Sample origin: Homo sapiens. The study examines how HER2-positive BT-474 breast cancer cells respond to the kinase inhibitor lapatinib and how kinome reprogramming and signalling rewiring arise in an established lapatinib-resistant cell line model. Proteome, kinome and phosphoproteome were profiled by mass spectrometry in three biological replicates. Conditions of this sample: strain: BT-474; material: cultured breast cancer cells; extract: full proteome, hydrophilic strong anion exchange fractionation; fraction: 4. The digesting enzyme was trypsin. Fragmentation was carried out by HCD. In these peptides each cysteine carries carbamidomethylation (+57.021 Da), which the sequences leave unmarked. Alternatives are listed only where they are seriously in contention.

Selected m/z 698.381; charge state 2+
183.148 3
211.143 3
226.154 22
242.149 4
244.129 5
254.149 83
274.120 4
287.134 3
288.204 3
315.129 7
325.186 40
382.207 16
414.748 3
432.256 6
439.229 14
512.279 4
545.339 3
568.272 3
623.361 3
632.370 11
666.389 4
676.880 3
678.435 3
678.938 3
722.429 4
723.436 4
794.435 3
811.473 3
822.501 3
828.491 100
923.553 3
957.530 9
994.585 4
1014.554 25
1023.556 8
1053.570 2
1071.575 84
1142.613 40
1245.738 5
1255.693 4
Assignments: y2 at 288.204, y4 at 432.256, y5 at 545.339, y6 at 632.370, y8 at 828.491, y8++ at 414.748, y9 at 957.530, y10 at 1014.554, y11 at 1071.575, y12 at 1142.613, y13 at 1255.693, b2 at 254.149, b3 at 325.186, b4 at 382.207, b5 at 439.229, b6 at 568.272, y11-H2O at 1053.570, a2 at 226.154, int(LAG) at 242.149, int(AGGE) at 315.129
Proposed sequence: [Carbamyl]-PLAGGEPVSLGSLR - 0.99
Modifications: carbamylation on the N-terminus
Elemental formula: C60H102N18O20
Explained intensity: 86%
Backbone bonds with an ion: 10 of 13
Source protein: Glutathione peroxidase 1 (GPX1, P07203)
Organism: Homo sapiens
Observed mass: 1394.747 Da
Order not shown by the fragments: P7-V8, G11-S12, L13-R14